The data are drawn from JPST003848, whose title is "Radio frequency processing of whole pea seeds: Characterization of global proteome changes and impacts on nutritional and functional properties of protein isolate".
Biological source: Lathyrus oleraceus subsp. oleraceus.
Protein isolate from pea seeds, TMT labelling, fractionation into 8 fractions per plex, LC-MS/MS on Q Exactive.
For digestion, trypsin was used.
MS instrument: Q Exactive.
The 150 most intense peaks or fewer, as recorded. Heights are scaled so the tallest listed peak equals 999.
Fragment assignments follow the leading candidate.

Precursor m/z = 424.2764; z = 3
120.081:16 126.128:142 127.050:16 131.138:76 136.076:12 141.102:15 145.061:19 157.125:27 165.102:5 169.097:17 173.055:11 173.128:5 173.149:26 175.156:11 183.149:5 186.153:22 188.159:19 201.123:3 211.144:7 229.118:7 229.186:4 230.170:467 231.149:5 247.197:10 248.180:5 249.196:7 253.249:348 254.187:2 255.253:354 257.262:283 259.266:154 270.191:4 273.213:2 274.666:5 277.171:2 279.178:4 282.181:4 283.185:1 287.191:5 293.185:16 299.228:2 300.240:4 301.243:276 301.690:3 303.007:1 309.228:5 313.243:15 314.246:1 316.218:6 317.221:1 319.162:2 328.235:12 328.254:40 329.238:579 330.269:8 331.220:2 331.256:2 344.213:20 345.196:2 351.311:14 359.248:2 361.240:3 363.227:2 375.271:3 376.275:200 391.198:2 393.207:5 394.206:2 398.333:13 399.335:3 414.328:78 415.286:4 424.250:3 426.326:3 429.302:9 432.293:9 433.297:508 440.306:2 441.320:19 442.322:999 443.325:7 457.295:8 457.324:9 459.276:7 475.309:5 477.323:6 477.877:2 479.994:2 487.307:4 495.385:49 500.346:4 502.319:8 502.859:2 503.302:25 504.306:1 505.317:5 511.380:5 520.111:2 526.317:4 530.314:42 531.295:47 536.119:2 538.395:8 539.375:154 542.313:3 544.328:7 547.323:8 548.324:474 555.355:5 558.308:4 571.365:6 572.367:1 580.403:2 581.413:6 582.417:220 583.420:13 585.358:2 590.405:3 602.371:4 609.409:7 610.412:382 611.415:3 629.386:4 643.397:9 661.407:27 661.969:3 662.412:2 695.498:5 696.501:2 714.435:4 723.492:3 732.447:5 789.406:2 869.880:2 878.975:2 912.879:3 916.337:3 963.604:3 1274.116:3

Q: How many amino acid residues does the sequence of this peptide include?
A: Residue count: 8.

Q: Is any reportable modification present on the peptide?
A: Yes, record a TMT 6/10/11-plex tag on the N-terminus, deamidation on N6 and a TMT 6/10/11-plex tag on K8.

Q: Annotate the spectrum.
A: y1 (376.275) | y2 (433.297) | y3 (548.324) | y3++ (274.666) | y4 (661.407) | y5 (732.447) | y6+++ (277.171) | b1 (329.238) | b2 (442.322) | b3 (539.375) | b4 (610.412) | b5 (723.492) | y1-NH3 (359.248) | y2-H2O (415.286) | y3-H2O (530.314) | y3-NH3 (531.295) | y4-H2O (643.397) | a1 (301.243) | a2 (414.328) | a3 (511.380) | a4 (582.417) | a5 (695.498) | PA-CO internal (141.102) | N(deam)G-CO internal (145.061) | PA internal (169.097) | N(deam)G internal (173.055) | LP-CO internal (183.149) | LN(deam)-CO internal (201.123) | LP internal (211.144) | LN(deam) internal (229.118) | LPA internal (282.181) | intact tag (230.170) | reporter ion (126.128) | reporter ion (131.138) | LPA internal iso1 (283.185) | b2 iso1 (443.325) | a4 iso1 (583.420) | b4 iso1 (611.415) | y4 iso1 (662.412) | a5 iso1 (696.501)

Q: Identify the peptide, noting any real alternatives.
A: {"(tmt)-VLPALN(deam)GK(tmt)": "99%"}